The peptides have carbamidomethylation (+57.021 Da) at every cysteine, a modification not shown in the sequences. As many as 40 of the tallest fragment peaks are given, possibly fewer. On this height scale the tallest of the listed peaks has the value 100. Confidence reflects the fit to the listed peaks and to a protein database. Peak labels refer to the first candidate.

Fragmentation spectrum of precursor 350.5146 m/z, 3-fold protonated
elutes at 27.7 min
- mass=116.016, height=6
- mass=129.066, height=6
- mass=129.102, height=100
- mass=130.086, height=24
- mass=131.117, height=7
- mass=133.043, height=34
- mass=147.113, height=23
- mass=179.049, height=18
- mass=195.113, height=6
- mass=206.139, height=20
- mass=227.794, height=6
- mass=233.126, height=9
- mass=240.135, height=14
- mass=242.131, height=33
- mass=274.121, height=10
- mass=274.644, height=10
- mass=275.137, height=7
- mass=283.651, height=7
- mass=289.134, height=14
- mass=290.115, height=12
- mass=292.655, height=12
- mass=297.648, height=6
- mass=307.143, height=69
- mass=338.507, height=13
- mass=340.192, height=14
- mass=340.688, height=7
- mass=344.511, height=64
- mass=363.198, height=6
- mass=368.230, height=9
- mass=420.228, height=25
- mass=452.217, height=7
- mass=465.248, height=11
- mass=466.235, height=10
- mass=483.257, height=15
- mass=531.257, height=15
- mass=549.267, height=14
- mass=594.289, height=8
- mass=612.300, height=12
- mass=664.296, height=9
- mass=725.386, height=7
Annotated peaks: y1-H2O+ (129.102), y1-NH3+ (130.086), imm(C(cam)) (133.043), y1+ (147.113), b2-H2O+ (240.135), b4-H2O++ (242.131), internal LC (274.121), y4++ (275.137), y2-H2O+ (289.134), y2-NH3+ (290.115), y2+ (307.143), prec-H2O+++ (344.511), b6-H2O++ (363.198), b3-H2O+ (368.230), y3+ (420.228), b7++ (452.217), b4-H2O+ (483.257), y4-H2O+ (531.257), y4+ (549.267), b5-H2O+ (612.300), y5+ (664.296), b6-H2O+ (725.386)
Peptide candidates:
#1 EKKDELCK 0.99
Modified residues: only the fixed ones | Monoisotopic mass: 1048.5223 Da | Explained intensity: 75% | Cleavages seen: 5 of 7 | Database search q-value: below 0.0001 | Species: Mus musculus | Residues whose order the peaks leave open: E1-K3

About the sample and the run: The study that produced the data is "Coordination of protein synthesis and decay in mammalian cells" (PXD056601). The material is from Mus musculus. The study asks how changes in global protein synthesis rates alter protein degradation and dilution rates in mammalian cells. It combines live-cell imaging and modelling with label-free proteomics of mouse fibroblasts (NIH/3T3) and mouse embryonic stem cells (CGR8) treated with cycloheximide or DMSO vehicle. Digestion: trypsin. The peptide ions were fragmented by HCD; the mass spectrometer was Orbitrap Exploris 480.